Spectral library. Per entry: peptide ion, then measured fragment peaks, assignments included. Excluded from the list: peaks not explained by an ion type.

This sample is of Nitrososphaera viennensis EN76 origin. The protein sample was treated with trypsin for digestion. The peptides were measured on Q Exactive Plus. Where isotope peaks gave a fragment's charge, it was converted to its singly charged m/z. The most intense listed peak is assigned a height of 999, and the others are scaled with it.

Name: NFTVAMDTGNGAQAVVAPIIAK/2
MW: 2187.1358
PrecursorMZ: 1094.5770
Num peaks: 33
183.149 34 internal-PI-CO
201.123 35 y2-NH3
211.144 119 internal-PI
218.150 144 y2
234.124 204 a2
262.119 505 b2
272.161 26 internal-TVA
282.182 51 internal-API
324.227 63 internal-PII
331.234 220 y3
345.156 831 b3-H2O
363.164 228 b3
395.263 65 internal-APII
417.179 20 internal-VAMD
444.226 337 b4-H2O
444.316 25 y4
462.230 66 b4
515.262 137 b5-H2O
533.272 235 b5
541.371 999 y5
612.408 672 y6
647.287 38 b6-NH3
711.479 276 y7
779.340 37 b7
810.544 134 y8
881.583 151 y9
1009.640 110 y10
1137.695 97 y12
1308.757 254 y14
1409.806 265 y15
1524.842 189 y16
1655.872 221 y17
1726.917 429 y18
Match confidence: 0.99

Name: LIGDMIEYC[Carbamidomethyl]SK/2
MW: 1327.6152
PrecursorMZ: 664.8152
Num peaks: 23
104.053 44 imm M
129.102 163 y1-H2O
130.087 11 y1-NH3
147.113 46 y1
199.181 999 a2
215.140 17 internal-IE-CO
227.176 165 b2
234.145 53 y2
243.135 10 internal-IE
284.198 12 b3
304.096 51 internal-GDM
394.176 156 y3
399.222 50 b4
417.179 67 internal-IGDM
530.263 18 b5
557.240 195 y4
668.268 16 y5-H2O
686.282 183 y5
799.364 139 y6
930.401 111 y7
1045.432 52 y8
1102.453 652 y9
1215.530 40 y10
Match confidence: 0.99

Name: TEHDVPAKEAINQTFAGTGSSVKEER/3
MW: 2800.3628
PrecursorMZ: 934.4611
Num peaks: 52
203.102 36 a2
231.097 24 b2
243.108 57 internal-NQ
253.093 143 internal-HD
297.193 25 internal-PAK
304.161 177 y2
350.146 21 b3-H2O
352.161 113 internal-HDV
368.156 194 b3
433.206 56 y3
483.184 535 b4
496.756 32 y9++
497.269 44 internal-PAKEA
554.257 154 a5
560.784 48 y11++
561.298 122 y4
564.243 42 b5-H2O
582.251 850 b5
610.357 75 internal-PAKEAI
653.323 42 b12++
660.367 26 y5
708.845 24 b13-NH3++
747.401 56 y6
750.346 71 b7
834.432 102 y7
891.453 299 y8
989.467 40 b9-H2O
992.500 164 y9
1031.511 24 y10-H2O
1049.523 879 y10
1078.519 104 b10
1120.559 676 y11
1191.605 124 b11
1249.615 62 b24++
1267.627 594 y12
1305.649 42 b12
1368.677 344 y13
1433.708 89 b13
1496.733 90 y14
1516.733 113 b14-H2O
1534.753 130 b14
1610.778 137 y15
1663.800 104 b15-H2O
1681.819 84 b15
1752.862 58 b16
2202.113 179 y21-H2O
2220.126 965 y21
2319.192 186 y22
2434.230 139 y23
2553.256 20 y24-H2O
2571.284 360 y24
2801.375 999 prec
Match confidence: 0.99